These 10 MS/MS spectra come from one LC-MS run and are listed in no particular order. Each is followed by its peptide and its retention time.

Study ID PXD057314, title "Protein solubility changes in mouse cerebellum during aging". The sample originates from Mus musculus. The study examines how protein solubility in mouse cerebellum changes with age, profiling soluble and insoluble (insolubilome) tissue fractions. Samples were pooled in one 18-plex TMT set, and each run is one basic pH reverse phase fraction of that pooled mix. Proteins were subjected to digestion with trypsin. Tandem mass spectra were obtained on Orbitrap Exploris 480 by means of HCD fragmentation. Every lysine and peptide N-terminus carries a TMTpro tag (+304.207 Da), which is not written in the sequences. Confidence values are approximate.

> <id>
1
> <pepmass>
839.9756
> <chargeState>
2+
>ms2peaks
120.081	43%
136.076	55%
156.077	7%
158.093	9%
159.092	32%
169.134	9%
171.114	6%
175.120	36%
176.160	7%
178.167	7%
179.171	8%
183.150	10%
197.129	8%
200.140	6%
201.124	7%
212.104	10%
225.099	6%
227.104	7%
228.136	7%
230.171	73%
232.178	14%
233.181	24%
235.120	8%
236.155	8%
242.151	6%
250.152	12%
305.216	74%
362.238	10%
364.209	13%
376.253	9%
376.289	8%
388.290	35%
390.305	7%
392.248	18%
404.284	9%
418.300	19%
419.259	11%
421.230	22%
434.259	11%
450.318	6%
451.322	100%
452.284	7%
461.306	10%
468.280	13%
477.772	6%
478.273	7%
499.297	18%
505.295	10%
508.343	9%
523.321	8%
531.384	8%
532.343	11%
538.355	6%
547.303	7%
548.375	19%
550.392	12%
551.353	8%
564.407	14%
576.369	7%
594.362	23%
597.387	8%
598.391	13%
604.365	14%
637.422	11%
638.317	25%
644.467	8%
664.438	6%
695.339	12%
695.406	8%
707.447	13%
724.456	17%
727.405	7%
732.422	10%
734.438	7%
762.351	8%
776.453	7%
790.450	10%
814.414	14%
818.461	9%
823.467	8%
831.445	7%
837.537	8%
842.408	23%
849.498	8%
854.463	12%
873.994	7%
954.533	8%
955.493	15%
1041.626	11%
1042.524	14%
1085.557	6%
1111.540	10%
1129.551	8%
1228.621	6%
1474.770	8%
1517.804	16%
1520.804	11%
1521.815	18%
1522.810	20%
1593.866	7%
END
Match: SMDGFLSSVK
Probability: 99%
Ion assignments: 451.322 -> y(1); 305.216 -> cleaved tag; 120.081 -> imm F; 638.317 -> b(3); 842.408 -> b(5); 392.248 -> b(1); 724.456 -> y(4); 955.493 -> b(6); 1042.524 -> b(7); 814.414 -> a(5); 695.339 -> b(4); 550.392 -> y(2); 1041.626 -> y(7); 637.422 -> y(3); 1111.540 -> b(8)-H2O; 837.537 -> y(5); 1129.551 -> b(8); 1228.621 -> b(9)
Recorded at 91.1 min

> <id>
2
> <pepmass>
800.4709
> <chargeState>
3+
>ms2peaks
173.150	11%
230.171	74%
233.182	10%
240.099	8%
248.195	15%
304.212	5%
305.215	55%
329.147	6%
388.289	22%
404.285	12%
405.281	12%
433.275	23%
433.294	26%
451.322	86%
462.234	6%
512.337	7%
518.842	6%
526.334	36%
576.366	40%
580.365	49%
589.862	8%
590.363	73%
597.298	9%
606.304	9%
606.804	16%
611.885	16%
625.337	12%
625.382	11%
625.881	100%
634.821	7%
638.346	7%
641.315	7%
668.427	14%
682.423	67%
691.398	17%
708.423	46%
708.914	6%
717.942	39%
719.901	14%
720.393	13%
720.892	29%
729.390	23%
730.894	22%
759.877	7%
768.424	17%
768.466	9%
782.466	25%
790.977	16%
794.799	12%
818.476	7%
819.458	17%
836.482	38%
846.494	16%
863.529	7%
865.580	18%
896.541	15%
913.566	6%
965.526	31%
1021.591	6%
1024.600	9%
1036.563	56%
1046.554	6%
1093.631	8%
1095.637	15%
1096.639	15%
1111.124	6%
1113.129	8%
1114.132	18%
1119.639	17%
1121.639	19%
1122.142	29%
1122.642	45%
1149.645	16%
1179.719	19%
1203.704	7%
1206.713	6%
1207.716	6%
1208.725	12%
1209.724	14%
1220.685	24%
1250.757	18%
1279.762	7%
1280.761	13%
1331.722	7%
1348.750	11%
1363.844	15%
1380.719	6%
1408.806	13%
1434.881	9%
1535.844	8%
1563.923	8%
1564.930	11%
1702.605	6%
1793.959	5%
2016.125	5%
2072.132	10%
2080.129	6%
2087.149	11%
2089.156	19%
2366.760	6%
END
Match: QKWQALAEQQEK
Probability: 99%
Ion assignments: 625.881 -> b(5)^2+; 451.322 -> y(1); 590.363 -> b(4)^2+; 682.423 -> b(6)^2+; 1036.563 -> y(6); 305.215 -> cleaved tag; 580.365 -> y(2); 708.423 -> y(3); 717.942 -> b(7)^2+; 836.482 -> y(4); 526.334 -> b(3)^2+; 965.526 -> y(5); 433.294 -> b(2)^2+; 782.466 -> b(8)^2+; 1220.685 -> y(8); 433.275 -> b(1); 1179.719 -> b(4); 1250.757 -> b(5); 865.580 -> b(2); 819.458 -> y(4)-NH3; 691.398 -> y(3)-NH3; 846.494 -> b(9)^2+; 1149.645 -> y(7); 1363.844 -> b(6); 794.799 -> precursor-NH3^3+; 405.281 -> a(1); 1348.750 -> y(9); 1564.930 -> b(8) iso1; 1434.881 -> b(7); 1563.923 -> b(8); 818.476 -> y(4)-H2O; 1331.722 -> y(9)-NH3; 329.147 -> int. AEQ
Recorded at 84.9 min

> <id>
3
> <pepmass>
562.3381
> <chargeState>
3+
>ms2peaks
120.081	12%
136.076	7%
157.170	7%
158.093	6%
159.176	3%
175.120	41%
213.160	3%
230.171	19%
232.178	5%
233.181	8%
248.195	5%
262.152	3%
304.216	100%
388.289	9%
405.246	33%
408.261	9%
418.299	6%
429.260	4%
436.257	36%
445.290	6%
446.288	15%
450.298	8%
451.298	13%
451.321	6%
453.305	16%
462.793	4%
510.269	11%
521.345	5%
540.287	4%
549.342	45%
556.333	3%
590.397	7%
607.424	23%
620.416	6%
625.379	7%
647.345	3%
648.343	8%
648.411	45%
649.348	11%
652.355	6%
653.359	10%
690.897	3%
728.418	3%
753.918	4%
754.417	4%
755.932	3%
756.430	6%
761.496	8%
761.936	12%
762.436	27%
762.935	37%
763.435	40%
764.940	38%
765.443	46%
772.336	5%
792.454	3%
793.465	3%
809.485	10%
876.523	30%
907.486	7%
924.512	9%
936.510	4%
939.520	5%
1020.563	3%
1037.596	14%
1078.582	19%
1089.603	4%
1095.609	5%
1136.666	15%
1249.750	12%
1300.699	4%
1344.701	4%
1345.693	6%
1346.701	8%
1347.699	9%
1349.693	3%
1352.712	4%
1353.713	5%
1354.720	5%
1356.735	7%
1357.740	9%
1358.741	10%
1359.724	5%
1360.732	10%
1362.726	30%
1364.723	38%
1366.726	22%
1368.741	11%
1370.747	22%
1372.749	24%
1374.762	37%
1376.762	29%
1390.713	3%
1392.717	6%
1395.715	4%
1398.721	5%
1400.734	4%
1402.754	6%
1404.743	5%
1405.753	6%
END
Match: MLVLDSDKR
Probability: 99%
Ion assignments: 304.216 -> y(2)^2+; 549.342 -> b(2); 648.411 -> b(3); 175.120 -> y(1); 436.257 -> b(1); 405.246 -> y(4)^2+; 876.523 -> b(5); 607.424 -> y(2); 1078.582 -> b(7); 1136.666 -> y(7); 1037.596 -> y(6); 1249.750 -> y(8); 809.485 -> y(4); 924.512 -> y(5); 408.261 -> a(1); 761.496 -> b(4); 590.397 -> y(2)-NH3; 907.486 -> y(5)-NH3; 625.379 -> y(8)^2+; 620.416 -> a(3); 158.093 -> y(1)-NH3; 521.345 -> a(2); 1020.563 -> y(6)-NH3; 792.454 -> y(4)-NH3; 556.333 -> precursor-H2O^3+
Recorded at 82.8 min

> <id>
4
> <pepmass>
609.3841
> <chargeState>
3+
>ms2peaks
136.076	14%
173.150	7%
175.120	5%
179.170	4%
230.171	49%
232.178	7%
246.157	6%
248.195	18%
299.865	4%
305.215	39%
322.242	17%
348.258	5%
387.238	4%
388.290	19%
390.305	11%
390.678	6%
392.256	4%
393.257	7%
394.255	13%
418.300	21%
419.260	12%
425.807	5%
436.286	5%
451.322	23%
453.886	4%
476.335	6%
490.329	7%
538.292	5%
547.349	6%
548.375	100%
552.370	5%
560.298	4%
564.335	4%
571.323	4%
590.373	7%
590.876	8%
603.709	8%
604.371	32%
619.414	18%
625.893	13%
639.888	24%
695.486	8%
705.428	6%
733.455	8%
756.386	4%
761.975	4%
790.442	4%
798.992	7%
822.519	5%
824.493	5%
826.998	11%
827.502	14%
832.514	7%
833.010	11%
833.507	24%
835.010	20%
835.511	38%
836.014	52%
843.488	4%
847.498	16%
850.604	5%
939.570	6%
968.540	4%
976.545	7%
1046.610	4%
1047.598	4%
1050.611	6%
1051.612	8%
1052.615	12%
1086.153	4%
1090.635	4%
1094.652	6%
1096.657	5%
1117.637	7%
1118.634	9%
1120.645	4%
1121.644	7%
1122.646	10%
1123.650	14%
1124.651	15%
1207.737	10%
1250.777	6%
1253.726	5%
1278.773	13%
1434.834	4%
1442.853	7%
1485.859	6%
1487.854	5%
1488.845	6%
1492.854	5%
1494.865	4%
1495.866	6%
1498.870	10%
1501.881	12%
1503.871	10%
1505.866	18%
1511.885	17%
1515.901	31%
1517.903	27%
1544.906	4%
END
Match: LKENNAPK
Probability: 99%
Ion assignments: 548.375 -> y(2); 305.215 -> cleaved tag; 604.371 -> b(5)^2+; 639.888 -> b(6)^2+; 451.322 -> y(1); 418.300 -> b(1); 619.414 -> y(3); 847.498 -> y(5); 1278.773 -> b(6); 390.305 -> a(1); 1207.737 -> b(5); 733.455 -> y(4); 603.709 -> precursor-NH3^3+; 976.545 -> y(6); 490.329 -> b(3)^2+; 547.349 -> b(4)^2+; 1250.777 -> a(6); 850.604 -> b(2); 425.807 -> b(2)^2+; 790.442 -> int. KENN
Recorded at 48.0 min

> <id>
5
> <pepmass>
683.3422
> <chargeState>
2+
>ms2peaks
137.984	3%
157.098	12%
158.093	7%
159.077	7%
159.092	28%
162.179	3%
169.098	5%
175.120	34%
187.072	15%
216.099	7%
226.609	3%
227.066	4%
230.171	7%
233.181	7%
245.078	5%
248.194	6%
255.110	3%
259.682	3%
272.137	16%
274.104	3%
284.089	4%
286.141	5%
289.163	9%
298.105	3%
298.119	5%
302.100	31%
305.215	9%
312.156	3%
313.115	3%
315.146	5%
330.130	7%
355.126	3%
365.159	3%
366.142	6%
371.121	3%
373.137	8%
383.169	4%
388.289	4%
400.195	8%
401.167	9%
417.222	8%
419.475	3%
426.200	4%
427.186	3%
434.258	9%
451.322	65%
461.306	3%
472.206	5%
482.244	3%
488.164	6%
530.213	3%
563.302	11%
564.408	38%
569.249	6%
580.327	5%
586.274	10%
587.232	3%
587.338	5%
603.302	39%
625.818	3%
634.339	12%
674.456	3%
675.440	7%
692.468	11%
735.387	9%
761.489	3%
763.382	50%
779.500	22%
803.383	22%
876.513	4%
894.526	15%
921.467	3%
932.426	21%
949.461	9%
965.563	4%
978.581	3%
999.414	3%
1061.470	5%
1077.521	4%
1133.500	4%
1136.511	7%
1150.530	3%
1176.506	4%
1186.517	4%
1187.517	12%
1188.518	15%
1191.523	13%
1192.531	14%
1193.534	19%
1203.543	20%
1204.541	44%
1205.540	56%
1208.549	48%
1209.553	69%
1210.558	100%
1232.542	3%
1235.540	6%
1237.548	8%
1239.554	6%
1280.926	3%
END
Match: EEAEWQNR
Probability: 99%
Ion assignments: 763.382 -> b(4); 603.302 -> y(4); 175.120 -> y(1); 159.092 -> imm W; 803.383 -> y(6); 932.426 -> y(7); 272.137 -> y(2)-NH3; 634.339 -> b(3); 563.302 -> b(2); 586.274 -> y(4)-NH3; 305.215 -> cleaved tag; 434.258 -> b(1); 949.461 -> b(5); 735.387 -> a(4); 289.163 -> y(2); 400.195 -> y(3)-NH3; 417.222 -> y(3); 330.130 -> int. EAE; 158.093 -> y(1)-NH3; 1077.521 -> b(6); 921.467 -> a(5)
Recorded at 31.2 min

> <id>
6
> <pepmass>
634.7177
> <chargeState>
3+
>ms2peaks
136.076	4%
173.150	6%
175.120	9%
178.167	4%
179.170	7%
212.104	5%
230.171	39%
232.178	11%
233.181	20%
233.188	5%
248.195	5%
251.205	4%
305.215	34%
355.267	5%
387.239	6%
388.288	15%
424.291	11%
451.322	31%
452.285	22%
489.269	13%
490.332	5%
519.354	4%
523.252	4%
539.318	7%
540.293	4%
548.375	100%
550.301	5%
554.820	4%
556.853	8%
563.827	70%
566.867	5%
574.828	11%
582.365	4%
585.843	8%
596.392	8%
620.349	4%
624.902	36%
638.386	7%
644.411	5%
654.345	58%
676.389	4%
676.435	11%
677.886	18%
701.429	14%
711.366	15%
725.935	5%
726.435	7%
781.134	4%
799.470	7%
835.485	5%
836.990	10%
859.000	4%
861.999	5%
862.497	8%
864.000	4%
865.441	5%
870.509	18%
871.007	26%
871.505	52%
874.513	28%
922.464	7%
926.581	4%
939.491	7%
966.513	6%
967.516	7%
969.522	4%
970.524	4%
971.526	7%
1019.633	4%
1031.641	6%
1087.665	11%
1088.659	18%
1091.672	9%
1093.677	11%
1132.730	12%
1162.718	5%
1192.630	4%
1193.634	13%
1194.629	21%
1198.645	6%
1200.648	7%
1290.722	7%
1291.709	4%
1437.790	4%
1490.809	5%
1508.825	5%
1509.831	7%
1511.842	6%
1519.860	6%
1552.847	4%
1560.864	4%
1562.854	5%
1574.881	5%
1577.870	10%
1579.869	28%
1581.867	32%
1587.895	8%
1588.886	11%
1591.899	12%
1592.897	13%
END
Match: FSDGPGGKPK
Probability: 99%
Ion assignments: 548.375 -> y(2); 654.345 -> b(3); 624.902 -> y(7)^2+; 305.215 -> cleaved tag; 451.322 -> y(1); 452.285 -> b(1); 677.886 -> b(8)^2+; 711.366 -> b(4); 424.291 -> a(1); 596.392 -> y(6)^2+; 922.464 -> b(7); 726.435 -> y(9)^2+ iso1; 539.318 -> b(2); 212.104 -> int. GPG; 725.935 -> y(9)^2+; 644.411 -> int. PGGK; 865.441 -> b(6); 519.354 -> y(4)^2+
Recorded at 58.6 min

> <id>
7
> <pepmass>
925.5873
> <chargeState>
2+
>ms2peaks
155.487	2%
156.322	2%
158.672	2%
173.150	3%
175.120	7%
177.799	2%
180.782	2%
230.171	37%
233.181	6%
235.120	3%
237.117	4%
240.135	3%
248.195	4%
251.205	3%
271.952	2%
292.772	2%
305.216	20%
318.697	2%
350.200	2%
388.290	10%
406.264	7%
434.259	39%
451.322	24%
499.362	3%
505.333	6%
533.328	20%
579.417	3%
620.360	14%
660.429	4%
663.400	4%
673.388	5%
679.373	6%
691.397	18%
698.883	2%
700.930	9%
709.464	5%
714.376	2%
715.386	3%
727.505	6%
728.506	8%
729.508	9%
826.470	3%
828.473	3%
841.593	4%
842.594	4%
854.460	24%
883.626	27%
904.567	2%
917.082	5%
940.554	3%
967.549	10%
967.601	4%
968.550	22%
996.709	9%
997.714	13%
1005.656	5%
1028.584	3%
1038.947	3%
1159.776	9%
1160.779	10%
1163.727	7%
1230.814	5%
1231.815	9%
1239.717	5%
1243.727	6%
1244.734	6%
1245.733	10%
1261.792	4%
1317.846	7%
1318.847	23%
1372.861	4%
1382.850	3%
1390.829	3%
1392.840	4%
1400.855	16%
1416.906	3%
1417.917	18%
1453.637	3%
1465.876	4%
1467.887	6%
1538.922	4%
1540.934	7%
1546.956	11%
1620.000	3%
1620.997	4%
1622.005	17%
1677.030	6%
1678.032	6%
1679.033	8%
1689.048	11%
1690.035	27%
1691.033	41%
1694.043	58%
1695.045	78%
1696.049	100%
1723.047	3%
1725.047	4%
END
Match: EVSAYIKK
Probability: 99%
Ion assignments: 434.259 -> b(1); 883.626 -> y(2); 854.460 -> b(5); 451.322 -> y(1); 305.216 -> cleaved tag; 533.328 -> b(2); 691.397 -> b(4); 620.360 -> b(3); 967.549 -> b(6); 1160.779 -> y(4) iso1; 996.709 -> y(3); 1159.776 -> y(4); 406.264 -> a(1); 1317.846 -> y(6); 505.333 -> a(2); 673.388 -> b(4)-H2O; 709.464 -> int. YIK; 917.082 -> precursor-NH3^2+; 1230.814 -> y(5); 663.400 -> a(4); 826.470 -> a(5); 1416.906 -> y(7)
Recorded at 79.3 min

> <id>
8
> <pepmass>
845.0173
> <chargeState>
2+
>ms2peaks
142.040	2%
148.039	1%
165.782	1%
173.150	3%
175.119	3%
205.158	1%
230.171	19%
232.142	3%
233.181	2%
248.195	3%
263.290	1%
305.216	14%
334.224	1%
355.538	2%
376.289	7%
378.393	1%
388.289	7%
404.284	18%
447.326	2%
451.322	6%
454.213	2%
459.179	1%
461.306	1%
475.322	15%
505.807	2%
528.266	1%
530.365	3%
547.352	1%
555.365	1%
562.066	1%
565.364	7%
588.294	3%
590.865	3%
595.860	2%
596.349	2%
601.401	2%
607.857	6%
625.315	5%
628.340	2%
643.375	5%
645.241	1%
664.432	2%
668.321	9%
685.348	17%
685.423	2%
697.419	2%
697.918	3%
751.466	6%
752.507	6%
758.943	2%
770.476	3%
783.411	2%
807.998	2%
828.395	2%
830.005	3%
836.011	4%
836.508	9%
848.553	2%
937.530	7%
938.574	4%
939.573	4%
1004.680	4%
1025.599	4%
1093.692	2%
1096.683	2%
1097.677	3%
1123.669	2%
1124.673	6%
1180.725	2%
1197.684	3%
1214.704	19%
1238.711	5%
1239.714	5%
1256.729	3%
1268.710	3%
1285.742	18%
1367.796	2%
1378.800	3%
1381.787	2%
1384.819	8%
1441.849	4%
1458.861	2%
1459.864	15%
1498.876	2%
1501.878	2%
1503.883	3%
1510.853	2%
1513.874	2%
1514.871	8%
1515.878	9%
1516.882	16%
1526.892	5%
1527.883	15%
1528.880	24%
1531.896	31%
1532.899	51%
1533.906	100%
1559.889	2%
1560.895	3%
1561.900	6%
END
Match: VAPKPPQMGR
Probability: 95%
Ion assignments: 1214.704 -> y(8); 404.284 -> b(1); 1285.742 -> y(9); 685.348 -> y(6); 475.322 -> b(2); 305.216 -> cleaved tag; 668.321 -> y(6)-NH3; 376.289 -> a(1); 607.857 -> y(8)^2+; 643.375 -> y(9)^2+; 1004.680 -> b(4); 836.011 -> precursor-H2O^2+; 232.142 -> y(2); 175.119 -> y(1); 588.294 -> y(5); 1197.684 -> y(8)-NH3; 1268.710 -> y(9)-NH3; 601.401 -> int. APK; 447.326 -> a(2); 454.213 -> int. PPQM
Recorded at 55.3 min

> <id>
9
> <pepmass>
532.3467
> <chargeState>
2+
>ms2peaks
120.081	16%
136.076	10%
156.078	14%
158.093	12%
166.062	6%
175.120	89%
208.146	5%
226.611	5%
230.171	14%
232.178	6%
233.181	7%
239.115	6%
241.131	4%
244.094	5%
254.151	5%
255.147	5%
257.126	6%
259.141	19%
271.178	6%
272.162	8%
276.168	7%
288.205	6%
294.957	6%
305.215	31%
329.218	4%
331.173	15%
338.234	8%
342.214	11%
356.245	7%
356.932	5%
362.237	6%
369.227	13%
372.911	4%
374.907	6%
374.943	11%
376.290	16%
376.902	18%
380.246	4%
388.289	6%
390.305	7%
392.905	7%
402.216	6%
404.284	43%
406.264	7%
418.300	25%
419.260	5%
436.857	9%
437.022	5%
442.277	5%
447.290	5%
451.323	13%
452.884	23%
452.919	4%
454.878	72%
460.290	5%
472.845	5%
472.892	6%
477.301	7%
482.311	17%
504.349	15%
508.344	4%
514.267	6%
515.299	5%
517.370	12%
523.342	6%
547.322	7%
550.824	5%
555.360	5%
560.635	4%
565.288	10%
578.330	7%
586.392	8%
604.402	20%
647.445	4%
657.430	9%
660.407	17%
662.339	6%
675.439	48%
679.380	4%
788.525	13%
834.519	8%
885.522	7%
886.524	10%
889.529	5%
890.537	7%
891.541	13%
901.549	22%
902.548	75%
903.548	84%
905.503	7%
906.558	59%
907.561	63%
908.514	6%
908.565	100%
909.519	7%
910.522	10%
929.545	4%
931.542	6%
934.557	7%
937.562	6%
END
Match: VLSAITR
Probability: 98%
Ion assignments: 175.120 -> y(1); 675.439 -> b(4); 404.284 -> b(1); 305.215 -> cleaved tag; 604.402 -> b(3); 259.141 -> y(2)-NH3; 660.407 -> y(6); 376.290 -> a(1); 788.525 -> b(5); 517.370 -> b(2); 158.093 -> y(1)-NH3; 657.430 -> b(4)-H2O; 272.162 -> int. LSA; 586.392 -> b(3)-H2O; 276.168 -> y(2); 547.322 -> y(5); 523.342 -> precursor-H2O^2+; 254.151 -> int. LSA-H2O; 460.290 -> y(4); 442.277 -> y(4)-H2O; 647.445 -> a(4)
Recorded at 81.6 min

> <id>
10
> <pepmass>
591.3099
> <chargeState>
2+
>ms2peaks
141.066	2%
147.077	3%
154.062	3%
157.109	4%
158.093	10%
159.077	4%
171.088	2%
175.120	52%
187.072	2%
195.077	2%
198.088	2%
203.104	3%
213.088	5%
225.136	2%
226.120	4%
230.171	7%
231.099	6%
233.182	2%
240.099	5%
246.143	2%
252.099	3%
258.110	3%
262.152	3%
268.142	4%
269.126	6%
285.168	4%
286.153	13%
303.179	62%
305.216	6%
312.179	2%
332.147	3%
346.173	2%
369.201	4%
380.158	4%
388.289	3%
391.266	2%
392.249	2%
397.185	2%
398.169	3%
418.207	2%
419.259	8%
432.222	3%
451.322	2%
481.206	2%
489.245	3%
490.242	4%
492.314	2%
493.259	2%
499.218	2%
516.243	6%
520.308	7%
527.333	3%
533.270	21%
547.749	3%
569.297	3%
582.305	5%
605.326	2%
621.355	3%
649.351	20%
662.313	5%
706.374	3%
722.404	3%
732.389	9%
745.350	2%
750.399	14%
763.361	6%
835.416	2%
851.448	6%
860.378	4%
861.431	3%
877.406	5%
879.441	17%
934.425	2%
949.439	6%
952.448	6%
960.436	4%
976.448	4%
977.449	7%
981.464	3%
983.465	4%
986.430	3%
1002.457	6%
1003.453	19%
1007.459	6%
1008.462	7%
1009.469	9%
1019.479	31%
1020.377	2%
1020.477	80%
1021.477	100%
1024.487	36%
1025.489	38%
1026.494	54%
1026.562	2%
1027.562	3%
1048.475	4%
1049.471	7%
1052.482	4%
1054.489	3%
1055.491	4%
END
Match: NTETEQR
Probability: 99%
Ion assignments: 303.179 -> y(2); 175.120 -> y(1); 533.270 -> y(4); 649.351 -> b(3); 879.441 -> b(5); 750.399 -> b(4); 286.153 -> y(2)-NH3; 158.093 -> y(1)-NH3; 732.389 -> b(4)-H2O; 419.259 -> b(1); 520.308 -> b(2); 851.448 -> a(5); 305.216 -> cleaved tag; 516.243 -> y(4)-NH3; 763.361 -> y(6); 582.305 -> precursor-H2O^2+; 662.313 -> y(5); 157.109 -> y(1)-H2O; 285.168 -> y(2)-H2O; 432.222 -> y(3); 861.431 -> b(5)-H2O; 621.355 -> a(3); 722.404 -> a(4); 332.147 -> int. TET; 391.266 -> a(1); 492.314 -> a(2); 745.350 -> y(6)-H2O
Recorded at 11.0 min